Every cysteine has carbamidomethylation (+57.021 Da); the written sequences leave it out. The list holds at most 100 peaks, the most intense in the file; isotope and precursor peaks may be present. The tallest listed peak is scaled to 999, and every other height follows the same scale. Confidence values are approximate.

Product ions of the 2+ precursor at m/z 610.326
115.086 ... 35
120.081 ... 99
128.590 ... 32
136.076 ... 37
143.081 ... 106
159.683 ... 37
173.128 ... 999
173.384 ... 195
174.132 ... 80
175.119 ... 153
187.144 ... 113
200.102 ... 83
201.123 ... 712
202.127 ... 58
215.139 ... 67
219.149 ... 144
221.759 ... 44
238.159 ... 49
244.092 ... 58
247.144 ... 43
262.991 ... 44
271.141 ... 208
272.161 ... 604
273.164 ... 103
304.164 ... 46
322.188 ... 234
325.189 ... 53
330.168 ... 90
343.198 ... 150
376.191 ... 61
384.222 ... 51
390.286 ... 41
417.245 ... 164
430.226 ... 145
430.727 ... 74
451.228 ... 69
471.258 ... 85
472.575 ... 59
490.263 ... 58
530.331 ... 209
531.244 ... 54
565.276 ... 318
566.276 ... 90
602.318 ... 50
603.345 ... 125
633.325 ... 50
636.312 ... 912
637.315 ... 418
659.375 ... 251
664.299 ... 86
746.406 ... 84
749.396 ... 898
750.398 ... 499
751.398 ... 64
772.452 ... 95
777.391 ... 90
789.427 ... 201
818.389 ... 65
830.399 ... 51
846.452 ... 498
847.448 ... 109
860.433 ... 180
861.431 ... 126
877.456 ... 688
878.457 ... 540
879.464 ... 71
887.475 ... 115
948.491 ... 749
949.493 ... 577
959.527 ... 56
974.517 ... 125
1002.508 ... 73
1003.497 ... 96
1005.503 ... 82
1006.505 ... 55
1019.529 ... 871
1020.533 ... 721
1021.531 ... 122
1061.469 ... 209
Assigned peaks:
175.119	y1 +R
322.188	y2 +F
451.228	y3 +E
565.276	y4 +N
636.312	y5 +A
749.396	y6 +L
877.456	y7 +Q
948.491	y8 +A
1019.529	y9 +A
201.123	b2 +SL
272.161	b3 +A
343.198	b4 +A
471.258	b5 +Q
860.433	y7-NH3
430.226	y7-H2O++
1002.508	y9-NH3
325.189	b4-H2O
173.128	a2
115.086	internal-AA-CO
143.081	internal-AA
200.102	internal-AQ
244.092	internal-NE
271.141	internal-AAQ
384.222	internal-LAAQ
120.081	imm. F
174.132	a2 iso1
202.127	b2 iso1
273.164	b3 iso1
430.727	y7-H2O++ iso1
566.276	y4 iso1
637.315	y5 iso1
750.398	y6 iso1
751.398	y6 iso2
861.431	y7-NH3 iso1
878.457	y7 iso1
879.464	y7 iso2
949.493	y8 iso1
1020.533	y9 iso1
1021.531	y9 iso2
Best hit: SLAAQLANEFR [confident, 99%]
PTMs: none | Chemical formula: C53H86N16O17 | Theoretical neutral mass: 1218.6357 Da | Matched intensity: 75% | Bond coverage: 9 of 10 | Observed mass: 1218.637 Da | Residues the ladder does not order: S1-L2
Further peaks fit a co-eluting peptide: SSSIGWLVESR, 2+, precursor 610.82. Ions: y4 490.263, y5 603.345, y6 789.427, y7 846.452, y8 959.527

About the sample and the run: Sample organism: Ferrimicrobium acidiphilum DSM 19497. Experimental condition: strain: DSM 19497; material: cells. The proteins underwent trypsin digestion. Fragment spectra were generated by HCD and measured on Orbitrap Fusion.